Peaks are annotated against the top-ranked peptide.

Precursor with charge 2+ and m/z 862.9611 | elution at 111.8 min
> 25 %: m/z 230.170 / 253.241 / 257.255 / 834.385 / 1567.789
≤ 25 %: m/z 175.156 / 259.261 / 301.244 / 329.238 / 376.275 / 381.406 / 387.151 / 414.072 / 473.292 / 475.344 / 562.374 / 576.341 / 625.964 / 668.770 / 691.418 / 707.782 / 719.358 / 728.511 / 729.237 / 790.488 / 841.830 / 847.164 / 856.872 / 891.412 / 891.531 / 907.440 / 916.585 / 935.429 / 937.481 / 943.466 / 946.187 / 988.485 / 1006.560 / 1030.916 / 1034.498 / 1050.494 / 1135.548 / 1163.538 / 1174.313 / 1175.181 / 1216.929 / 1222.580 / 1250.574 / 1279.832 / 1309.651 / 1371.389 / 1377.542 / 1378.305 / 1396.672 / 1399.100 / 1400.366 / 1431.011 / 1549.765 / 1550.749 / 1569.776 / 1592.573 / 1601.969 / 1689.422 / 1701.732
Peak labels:
ion	m/z
y1	376.275
y2	475.344
y3	562.374
y4	691.418
y5	790.488
b6	935.429
b7	1034.498
b8	1163.538
b9	1250.574
a6	907.440
a8	1135.548
a9	1222.580
whole tag	230.170
Peptide: [TMT6plex]-M[Oxidation]SNEDLVQ[Deamidated]SVK[TMT6plex] 65%
Measured neutral mass: 1723.908 Da

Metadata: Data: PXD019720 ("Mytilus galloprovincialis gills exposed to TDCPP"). The sample was prepared from Mytilus galloprovincialis. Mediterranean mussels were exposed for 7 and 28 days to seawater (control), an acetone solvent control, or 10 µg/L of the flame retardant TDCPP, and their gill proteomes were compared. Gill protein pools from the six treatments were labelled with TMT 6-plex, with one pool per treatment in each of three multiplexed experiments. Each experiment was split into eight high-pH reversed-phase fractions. Conditions of this sample: run type: fraction series; material: gills; mixed conditions: control, solvent control (acetone) and TDCPP 10 µg/L at 7 and 28 days; extract: high pH reversed-phase peptide fraction; fraction: fraction 3. Protein cleavage by trypsin. MS used: LTQ Orbitrap Elite.